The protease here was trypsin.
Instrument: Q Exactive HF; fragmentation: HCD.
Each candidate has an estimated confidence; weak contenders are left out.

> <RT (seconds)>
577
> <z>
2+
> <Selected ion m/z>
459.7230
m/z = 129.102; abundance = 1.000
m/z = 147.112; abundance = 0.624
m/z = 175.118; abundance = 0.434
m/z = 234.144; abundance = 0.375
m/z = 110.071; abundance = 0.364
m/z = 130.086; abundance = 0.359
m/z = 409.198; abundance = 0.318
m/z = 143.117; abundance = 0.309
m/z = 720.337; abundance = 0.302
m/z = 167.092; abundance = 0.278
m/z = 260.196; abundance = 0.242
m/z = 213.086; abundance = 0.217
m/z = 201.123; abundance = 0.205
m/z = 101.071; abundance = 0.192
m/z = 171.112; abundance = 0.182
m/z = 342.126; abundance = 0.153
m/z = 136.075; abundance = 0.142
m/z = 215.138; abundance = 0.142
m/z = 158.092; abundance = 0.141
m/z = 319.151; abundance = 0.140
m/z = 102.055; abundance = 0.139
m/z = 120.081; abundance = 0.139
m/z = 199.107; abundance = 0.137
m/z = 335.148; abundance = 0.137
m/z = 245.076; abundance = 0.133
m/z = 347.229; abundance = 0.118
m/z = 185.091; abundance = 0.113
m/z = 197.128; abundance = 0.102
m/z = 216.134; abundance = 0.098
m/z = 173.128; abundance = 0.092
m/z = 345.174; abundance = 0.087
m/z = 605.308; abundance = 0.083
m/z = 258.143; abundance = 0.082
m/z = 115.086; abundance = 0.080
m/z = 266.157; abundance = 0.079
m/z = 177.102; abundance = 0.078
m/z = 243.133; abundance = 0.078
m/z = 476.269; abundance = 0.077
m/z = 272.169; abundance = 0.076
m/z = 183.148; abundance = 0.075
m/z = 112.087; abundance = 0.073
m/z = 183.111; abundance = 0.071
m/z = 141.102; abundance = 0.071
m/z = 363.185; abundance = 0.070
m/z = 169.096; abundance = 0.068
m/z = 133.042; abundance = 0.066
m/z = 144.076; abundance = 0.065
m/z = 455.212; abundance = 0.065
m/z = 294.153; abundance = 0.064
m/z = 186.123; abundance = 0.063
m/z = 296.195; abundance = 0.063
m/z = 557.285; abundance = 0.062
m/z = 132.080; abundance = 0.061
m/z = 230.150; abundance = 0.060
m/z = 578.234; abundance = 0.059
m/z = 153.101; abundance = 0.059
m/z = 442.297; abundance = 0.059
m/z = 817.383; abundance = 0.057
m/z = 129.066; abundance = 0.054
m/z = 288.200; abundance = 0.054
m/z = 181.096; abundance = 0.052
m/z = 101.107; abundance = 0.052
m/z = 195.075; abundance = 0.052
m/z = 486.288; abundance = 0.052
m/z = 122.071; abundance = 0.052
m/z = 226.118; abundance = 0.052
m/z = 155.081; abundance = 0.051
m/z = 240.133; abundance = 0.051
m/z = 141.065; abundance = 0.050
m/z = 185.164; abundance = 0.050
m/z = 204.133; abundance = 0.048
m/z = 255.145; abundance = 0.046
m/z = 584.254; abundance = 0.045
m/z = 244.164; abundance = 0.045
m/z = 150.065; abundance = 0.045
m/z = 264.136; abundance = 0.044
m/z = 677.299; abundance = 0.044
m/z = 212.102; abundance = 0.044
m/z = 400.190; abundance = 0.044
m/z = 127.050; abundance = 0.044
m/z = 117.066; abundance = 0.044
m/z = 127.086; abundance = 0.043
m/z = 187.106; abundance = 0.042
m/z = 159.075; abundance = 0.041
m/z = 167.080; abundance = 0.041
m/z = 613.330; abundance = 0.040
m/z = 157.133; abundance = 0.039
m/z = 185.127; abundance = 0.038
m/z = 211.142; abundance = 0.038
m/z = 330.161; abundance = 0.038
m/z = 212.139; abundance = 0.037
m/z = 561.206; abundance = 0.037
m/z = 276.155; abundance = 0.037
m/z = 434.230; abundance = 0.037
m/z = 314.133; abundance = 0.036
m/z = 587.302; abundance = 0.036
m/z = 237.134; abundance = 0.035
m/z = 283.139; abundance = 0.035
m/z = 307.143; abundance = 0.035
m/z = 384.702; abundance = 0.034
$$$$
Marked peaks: 147.112 -> y1 +K | 234.144 -> y2 +S | 363.185 -> y3 +E | 476.269 -> y4 +L | 605.308 -> y5 +E | 720.337 -> y6 +D | 817.383 -> y7 +P | 409.198 -> y7²⁺ | 199.107 -> b2 +TP | 314.133 -> b3 +D | 129.102 -> y1-H2O | 130.086 -> y1-NH3 | 216.134 -> y2-H2O | 345.174 -> y3-H2O | 587.302 -> y5-H2O | 294.153 -> y5-H2O²⁺ | 400.190 -> y7-H2O²⁺ | 181.096 -> b2-H2O | 171.112 -> a2 | 342.126 -> int. PDE | 455.212 -> int. PDEL | 584.254 -> int. PDELE | 101.107 -> K immonium | 102.055 -> E immonium
Rank 1: TPDELESK [99%]
Mods: none
Formula: C38H63N9O17
Calculated monoisotopic mass: 917.4342 Da
Bonds covered: 7 of 7
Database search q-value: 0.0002
Neutral mass: 917.431 Da